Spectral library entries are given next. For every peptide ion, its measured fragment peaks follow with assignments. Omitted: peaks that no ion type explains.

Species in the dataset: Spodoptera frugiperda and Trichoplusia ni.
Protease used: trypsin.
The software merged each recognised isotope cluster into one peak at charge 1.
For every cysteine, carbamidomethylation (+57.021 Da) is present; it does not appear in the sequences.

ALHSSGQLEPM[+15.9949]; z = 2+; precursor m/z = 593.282
166.053 160 y1
199.108 113 y2-CH4SO
225.098 19 internal HS
245.096 12 y2-H2O
263.106 999 y2
304.177 15 b3-H2O
322.187 97 b3
374.139 33 y3-H2O
409.221 50 b4
478.246 20 b5-H2O
496.253 18 b5
535.262 12 b6-H2O
553.271 27 b6
653.338 19 a7
663.326 18 b7-H2O
681.332 168 b7
766.423 43 a8
776.405 16 b8-H2O
794.417 170 b8
895.463 49 a9
905.442 62 b9-H2O
923.459 365 b9
Match confidence: 98%

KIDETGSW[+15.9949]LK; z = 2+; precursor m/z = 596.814
129.103 848 y1-H2O
130.086 71 y1-NH3
147.113 200 y1
224.175 45 b2-H2O
242.188 87 b2
260.198 58 y2
444.262 255 y3-H2O
707.373 173 y6
731.357 172 b7
836.409 69 y7
915.415 50 b8-H2O
933.435 369 b8
951.444 999 y8
1064.527 701 y9
1192.629 984 precursor
Match confidence: 90%

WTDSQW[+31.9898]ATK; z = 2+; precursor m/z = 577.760
147.112 68 y1
159.092 903 imm. W
248.161 84 y2
260.139 148 a2
288.137 79 b2
319.197 69 y3
537.268 159 y4
752.360 398 y6
867.388 999 y7
950.424 67 y8-H2O
968.432 935 y8
Match confidence: 90%

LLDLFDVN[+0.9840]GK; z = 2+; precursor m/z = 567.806
199.180 999 a2
204.135 145 y2
227.176 149 b2
319.163 308 y3
342.206 257 b3
418.227 170 y4
908.435 945 y8
Match confidence: 99%

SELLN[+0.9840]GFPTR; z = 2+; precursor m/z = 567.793
120.081 39 imm. F
175.119 35 y1
177.103 12 internal GF-CO
189.087 156 a2
199.180 78 internal LL-CO
205.097 11 internal GF
217.082 534 b2
227.176 22 internal LL
243.135 12 internal EL
302.172 12 a3
312.152 17 b3-H2O
330.166 292 b3
356.192 51 y3-NH3
373.220 76 y3
403.215 12 y7^2+
520.292 42 y4
577.309 263 y5
674.325 25 y6-H2O
675.309 56 y6-NH3
692.337 999 y6
787.409 13 y7-H2O
788.400 11 y7-NH3
805.422 551 y7
918.503 239 y8
Match confidence: 99%